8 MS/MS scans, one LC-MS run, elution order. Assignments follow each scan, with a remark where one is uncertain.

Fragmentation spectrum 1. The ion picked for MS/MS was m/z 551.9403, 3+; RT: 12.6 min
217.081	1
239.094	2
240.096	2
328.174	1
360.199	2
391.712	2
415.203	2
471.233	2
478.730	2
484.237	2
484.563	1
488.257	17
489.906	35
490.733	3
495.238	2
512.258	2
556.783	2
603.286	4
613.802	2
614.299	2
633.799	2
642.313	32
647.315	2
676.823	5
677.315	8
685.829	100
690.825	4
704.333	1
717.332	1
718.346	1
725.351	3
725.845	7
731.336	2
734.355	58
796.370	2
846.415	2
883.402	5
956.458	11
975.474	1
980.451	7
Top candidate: SVPSGNRPQQDQQGR (99%)
Modifications: none
Matched intensity: 88%
Neutral mass: 1652.799 Da
Ions assigned:
217.081	1	unknown
239.094	2	unknown
240.096	2	unknown
328.174	1	internal-GNR
360.199	2	y3
391.712	2	unknown
415.203	2	internal-SGNR
471.233	2	y4-NH3
478.730	2	y8++
484.237	2	unknown
484.563	1	unknown
488.257	17	y4
489.906	35	y13+++
490.733	3	unknown
495.238	2	unknown
512.258	2	internal-PSGNR
556.783	2	y9++
603.286	4	y5
613.802	2	y10++
614.299	2	y10++ 13C
633.799	2	y11-NH3++
642.313	32	y11++
647.315	2	unknown
676.823	5	y12-H2O++
677.315	8	y12-NH3++
685.829	100	y12++
690.825	4	unknown
704.333	1	unknown
717.332	1	unknown
718.346	1	unknown
725.351	3	y13-H2O++
725.845	7	y13-NH3++
731.336	2	y6
734.355	58	y13++
796.370	2	unknown
846.415	2	unknown
883.402	5	unknown
956.458	11	y8
975.474	1	unknown
980.451	7	unknown

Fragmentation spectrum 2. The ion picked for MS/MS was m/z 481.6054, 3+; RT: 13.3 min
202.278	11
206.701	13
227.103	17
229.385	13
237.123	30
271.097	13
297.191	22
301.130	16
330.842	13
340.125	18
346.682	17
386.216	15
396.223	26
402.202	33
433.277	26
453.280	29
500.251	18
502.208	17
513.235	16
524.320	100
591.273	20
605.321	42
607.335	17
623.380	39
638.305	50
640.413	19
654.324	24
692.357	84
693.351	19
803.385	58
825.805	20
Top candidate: KGPGLAVQSGDK(cam)TK (35%)
Neutral mass: 1441.794 Da
Ions assigned:
202.278	11	unknown
206.701	13	unknown
227.103	17	unknown
229.385	13	unknown
237.123	30	unknown
271.097	13	unknown
297.191	22	unknown
301.130	16	unknown
330.842	13	unknown
340.125	18	unknown
346.682	17	y6++
386.216	15	unknown
396.223	26	unknown
402.202	33	y7-NH3++
433.277	26	y3
453.280	29	b5
500.251	18	unknown
502.208	17	unknown
513.235	16	unknown
524.320	100	b6
591.273	20	unknown
605.321	42	y5
607.335	17	unknown
623.380	39	b7
638.305	50	unknown
640.413	19	unknown
654.324	24	unknown
692.357	84	y6
693.351	19	unknown
803.385	58	y7-NH3
825.805	20	unknown

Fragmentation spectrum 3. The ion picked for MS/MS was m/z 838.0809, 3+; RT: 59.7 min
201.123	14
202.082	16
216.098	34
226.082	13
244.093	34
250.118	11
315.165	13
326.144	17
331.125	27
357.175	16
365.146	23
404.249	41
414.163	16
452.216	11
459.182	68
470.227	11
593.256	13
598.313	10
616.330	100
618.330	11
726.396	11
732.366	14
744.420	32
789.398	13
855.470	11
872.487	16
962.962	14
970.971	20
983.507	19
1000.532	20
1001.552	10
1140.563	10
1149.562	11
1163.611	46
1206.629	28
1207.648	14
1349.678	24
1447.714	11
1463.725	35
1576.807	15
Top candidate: (cam)-ASQDISNYLNWYQQKPDGTVK (75%)
Neutral mass: 2511.221 Da
Ions assigned:
201.123	14	internal-IS
202.082	16	internal-SN
216.098	34	b2
226.082	13	unknown
244.093	34	internal-QD
250.118	11	unknown
315.165	13	internal-ISN
326.144	17	b3-H2O
331.125	27	internal-SQD
357.175	16	internal-QDI
365.146	23	internal-SNY
404.249	41	y4
414.163	16	unknown
452.216	11	unknown
459.182	68	b4
470.227	11	unknown
593.256	13	unknown
598.313	10	y6-H2O
616.330	100	y6
618.330	11	unknown
726.396	11	unknown
732.366	14	y12++
744.420	32	y7
789.398	13	unknown
855.470	11	y8-NH3
872.487	16	y8
962.962	14	unknown
970.971	20	y16++
983.507	19	y9-NH3
1000.532	20	y9
1001.552	10	unknown
1140.563	10	y19-NH3++
1149.562	11	unknown
1163.611	46	y10
1206.629	28	unknown
1207.648	14	unknown
1349.678	24	y11
1447.714	11	unknown
1463.725	35	y12
1576.807	15	y13

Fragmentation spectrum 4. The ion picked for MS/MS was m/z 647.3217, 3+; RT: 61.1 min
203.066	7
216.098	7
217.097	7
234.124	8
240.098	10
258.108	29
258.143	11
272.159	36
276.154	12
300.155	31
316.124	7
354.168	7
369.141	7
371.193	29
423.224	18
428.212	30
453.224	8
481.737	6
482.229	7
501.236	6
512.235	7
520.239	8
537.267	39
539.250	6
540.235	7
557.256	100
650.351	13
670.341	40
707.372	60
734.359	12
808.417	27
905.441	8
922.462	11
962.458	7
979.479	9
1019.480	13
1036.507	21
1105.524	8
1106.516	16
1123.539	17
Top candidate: (cam)-LEQELFSGGNTGINFEK (70%)
Neutral mass: 1938.943 Da
Ions assigned:
203.066	7	unknown
216.098	7	internal-NT
217.097	7	unknown
234.124	8	unknown
240.098	10	internal-EQ-H2O
258.108	29	internal-EQ
258.143	11	y2-H2O
272.159	36	a2
276.154	12	y2
300.155	31	b2
316.124	7	internal-SGGN
354.168	7	unknown
369.141	7	unknown
371.193	29	internal-QEL
423.224	18	y3
428.212	30	b3
453.224	8	y8-NH3++
481.737	6	y9-NH3++
482.229	7	unknown
501.236	6	unknown
512.235	7	unknown
520.239	8	y4-NH3
537.267	39	y4
539.250	6	b4-H2O
540.235	7	b4-NH3
557.256	100	b4
650.351	13	y5
670.341	40	b5
707.372	60	y6
734.359	12	unknown
808.417	27	y7
905.441	8	y8-NH3
922.462	11	y8
962.458	7	y9-NH3
979.479	9	y9
1019.480	13	y10-NH3
1036.507	21	y10
1105.524	8	y11-H2O
1106.516	16	y11-NH3
1123.539	17	y11

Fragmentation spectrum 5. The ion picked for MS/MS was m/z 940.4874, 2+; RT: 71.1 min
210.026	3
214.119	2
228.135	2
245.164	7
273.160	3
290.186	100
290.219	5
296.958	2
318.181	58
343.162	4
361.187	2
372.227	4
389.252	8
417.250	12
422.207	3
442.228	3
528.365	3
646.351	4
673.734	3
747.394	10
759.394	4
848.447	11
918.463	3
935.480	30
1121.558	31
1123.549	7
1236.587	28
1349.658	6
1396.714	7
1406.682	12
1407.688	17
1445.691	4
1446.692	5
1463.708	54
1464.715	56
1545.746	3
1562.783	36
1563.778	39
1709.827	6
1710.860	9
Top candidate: (cam)-LFVGGLDWSTTQETLR (70%)
Neutral mass: 1878.960 Da
Ions assigned:
210.026	3	unknown
214.119	2	internal-VGG
228.135	2	internal-GGL
245.164	7	unknown
273.160	3	unknown
290.186	100	a2
290.219	5	unknown
296.958	2	unknown
318.181	58	b2
343.162	4	internal-GGLD
361.187	2	internal-FVGG
372.227	4	y3-NH3
389.252	8	y3
417.250	12	b3
422.207	3	unknown
442.228	3	unknown
528.365	3	unknown
646.351	4	y5
673.734	3	unknown
747.394	10	y6
759.394	4	b7
848.447	11	y7
918.463	3	unknown
935.480	30	y8
1121.558	31	y9
1123.549	7	unknown
1236.587	28	y10
1349.658	6	y11
1396.714	7	unknown
1406.682	12	y12
1407.688	17	y12 13C
1445.691	4	y13-H2O
1446.692	5	y13-NH3
1463.708	54	y13
1464.715	56	y13 13C
1545.746	3	y14-NH3
1562.783	36	y14
1563.778	39	y14 13C
1709.827	6	unknown
1710.860	9	unknown

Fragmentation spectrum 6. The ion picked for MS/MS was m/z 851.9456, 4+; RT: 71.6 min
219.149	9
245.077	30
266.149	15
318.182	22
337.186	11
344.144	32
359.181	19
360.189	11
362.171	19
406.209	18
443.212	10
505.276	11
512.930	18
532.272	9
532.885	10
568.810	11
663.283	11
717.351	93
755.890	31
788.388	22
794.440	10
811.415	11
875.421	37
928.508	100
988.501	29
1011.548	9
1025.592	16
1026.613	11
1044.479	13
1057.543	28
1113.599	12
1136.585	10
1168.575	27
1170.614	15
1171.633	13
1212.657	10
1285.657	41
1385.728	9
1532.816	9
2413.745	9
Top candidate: DEVVSPLPSALQGPSGSLSAPPAASVISAPPSSSSR at M+2 (60%)
Neutral mass: 3403.753 Da (M+2 peak)
Ions assigned:
219.149	9	unknown
245.077	30	b2
266.149	15	internal-APP
318.182	22	unknown
337.186	11	internal-APPA
344.144	32	b3
359.181	19	y7++
360.189	11	unknown
362.171	19	unknown
406.209	18	unknown
443.212	10	b4
505.276	11	unknown
512.930	18	unknown
532.272	9	unknown
532.885	10	unknown
568.810	11	unknown
663.283	11	unknown
717.351	93	y7
755.890	31	y16++
788.388	22	y8
794.440	10	unknown
811.415	11	unknown
875.421	37	y9
928.508	100	unknown
988.501	29	y10
1011.548	9	unknown
1025.592	16	unknown
1026.613	11	unknown
1044.479	13	unknown
1057.543	28	unknown
1113.599	12	unknown
1136.585	10	unknown
1168.575	27	unknown
1170.614	15	unknown
1171.633	13	unknown
1212.657	10	unknown
1285.657	41	unknown
1385.728	9	unknown
1532.816	9	unknown
2413.745	9	unknown

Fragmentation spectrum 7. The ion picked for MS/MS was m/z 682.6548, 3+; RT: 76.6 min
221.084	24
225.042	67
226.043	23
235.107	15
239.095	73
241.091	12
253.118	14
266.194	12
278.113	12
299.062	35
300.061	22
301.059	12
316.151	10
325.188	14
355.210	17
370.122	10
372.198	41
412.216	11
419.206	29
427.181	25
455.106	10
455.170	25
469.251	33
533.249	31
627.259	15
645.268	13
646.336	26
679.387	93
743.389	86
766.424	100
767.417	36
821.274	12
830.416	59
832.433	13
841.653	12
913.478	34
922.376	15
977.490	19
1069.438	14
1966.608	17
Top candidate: ATEN(deam)DIYNFFSPLNPM(ox)R (80%)
Neutral mass: 2044.943 Da
Ions assigned:
221.084	24	unknown
225.042	67	unknown
226.043	23	unknown
235.107	15	unknown
239.095	73	unknown
241.091	12	unknown
253.118	14	unknown
266.194	12	unknown
278.113	12	unknown
299.062	35	unknown
300.061	22	unknown
301.059	12	unknown
316.151	10	unknown
325.188	14	internal-PLN
355.210	17	y3-CH4SO
370.122	10	unknown
372.198	41	y6++
412.216	11	internal-SPLN
419.206	29	y3
427.181	25	unknown
455.106	10	unknown
455.170	25	unknown
469.251	33	y4-CH4SO
533.249	31	y4
627.259	15	b6-H2O
645.268	13	b6
646.336	26	y5
679.387	93	y6-CH4SO
743.389	86	y6
766.424	100	y7-CH4SO
767.417	36	unknown
821.274	12	unknown
830.416	59	y7
832.433	13	unknown
841.653	12	unknown
913.478	34	unknown
922.376	15	b8
977.490	19	y8
1069.438	14	b9
1966.608	17	unknown

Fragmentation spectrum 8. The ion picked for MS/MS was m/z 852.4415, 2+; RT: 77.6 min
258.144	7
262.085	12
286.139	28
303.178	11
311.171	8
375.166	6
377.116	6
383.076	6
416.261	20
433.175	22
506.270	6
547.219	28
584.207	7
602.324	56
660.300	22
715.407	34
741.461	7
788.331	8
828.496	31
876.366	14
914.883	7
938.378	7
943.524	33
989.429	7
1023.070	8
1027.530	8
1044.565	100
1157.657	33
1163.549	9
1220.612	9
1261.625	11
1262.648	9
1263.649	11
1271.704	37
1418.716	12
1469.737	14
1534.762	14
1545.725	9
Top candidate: (cam)-IDM(ox)NLTDLLGELQR (75%)
Neutral mass: 1702.868 Da
Ions assigned:
258.144	7	a2
262.085	12	internal-M(ox)N
286.139	28	b2
303.178	11	y2
311.171	8	unknown
375.166	6	internal-M(ox)NL
377.116	6	unknown
383.076	6	unknown
416.261	20	y3
433.175	22	b3
506.270	6	unknown
547.219	28	b4
584.207	7	unknown
602.324	56	y5
660.300	22	b5
715.407	34	y6
741.461	7	unknown
788.331	8	unknown
828.496	31	y7
876.366	14	b7
914.883	7	unknown
938.378	7	unknown
943.524	33	y8
989.429	7	unknown
1023.070	8	unknown
1027.530	8	y9-NH3
1044.565	100	y9
1157.657	33	y10
1163.549	9	unknown
1220.612	9	unknown
1261.625	11	unknown
1262.648	9	unknown
1263.649	11	unknown
1271.704	37	y11
1418.716	12	y12
1469.737	14	unknown
1534.762	14	unknown
1545.725	9	unknown

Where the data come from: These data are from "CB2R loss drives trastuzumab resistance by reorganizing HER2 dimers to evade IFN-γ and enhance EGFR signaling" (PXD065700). The biological source of the sample is Homo sapiens. Experimental condition: strain: HEK293T; material: cells; genotype: wild type. Protease used: trypsin. Fragmentation was carried out by HCD, with Q Exactive as the instrument.